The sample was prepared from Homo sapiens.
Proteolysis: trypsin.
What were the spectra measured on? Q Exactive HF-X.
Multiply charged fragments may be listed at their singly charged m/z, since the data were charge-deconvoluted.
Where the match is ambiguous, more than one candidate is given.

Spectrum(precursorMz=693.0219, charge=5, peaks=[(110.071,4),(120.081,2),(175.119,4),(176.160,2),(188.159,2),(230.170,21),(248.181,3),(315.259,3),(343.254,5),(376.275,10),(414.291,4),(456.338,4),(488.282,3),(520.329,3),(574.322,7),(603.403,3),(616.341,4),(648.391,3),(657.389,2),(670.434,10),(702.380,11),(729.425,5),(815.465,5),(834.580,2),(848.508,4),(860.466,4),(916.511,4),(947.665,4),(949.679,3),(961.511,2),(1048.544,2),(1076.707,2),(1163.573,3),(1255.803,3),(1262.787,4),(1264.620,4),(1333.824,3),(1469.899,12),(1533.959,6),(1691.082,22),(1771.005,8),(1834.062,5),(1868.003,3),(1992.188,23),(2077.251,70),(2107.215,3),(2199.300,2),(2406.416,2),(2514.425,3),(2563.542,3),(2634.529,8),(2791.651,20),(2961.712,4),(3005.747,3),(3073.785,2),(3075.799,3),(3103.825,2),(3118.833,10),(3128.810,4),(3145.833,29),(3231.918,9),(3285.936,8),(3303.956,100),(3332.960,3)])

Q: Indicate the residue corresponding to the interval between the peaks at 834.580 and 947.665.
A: Between the peaks lies a gap of 113.085, matching leucine or isoleucine (L/I), for which the residue mass is 113.084.

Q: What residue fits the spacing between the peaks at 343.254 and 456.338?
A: For a gap of 113.084, the match is leucine or isoleucine (L/I), with residue mass 113.084.

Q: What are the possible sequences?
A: (tmt)-ILVDVEK(tmt)VDWDK(tmt)AWEITK(tmt)K(tmt) [99%]

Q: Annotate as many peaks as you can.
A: 1992.188: y10, 1691.082: y8, 230.170: intact tag, 2791.651: y15, 1469.899: b9, 3118.833: y18, 670.434: b4, 376.275: y1, 1771.005: b11, 343.254: b1, 1262.787: y6, 947.665: y4, 456.338: b2, 1255.803: b7, 315.259: a1, 2563.542: y13, 1333.824: y7, 3005.747: y17, 2107.215: y11, 2514.425: b15, 2199.300: b13, 834.580: y3, 1076.707: y5

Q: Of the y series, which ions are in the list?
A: y1, y3, y4, y5, y6, y7, y8, y10, y11, y13, y15, y17 and y18.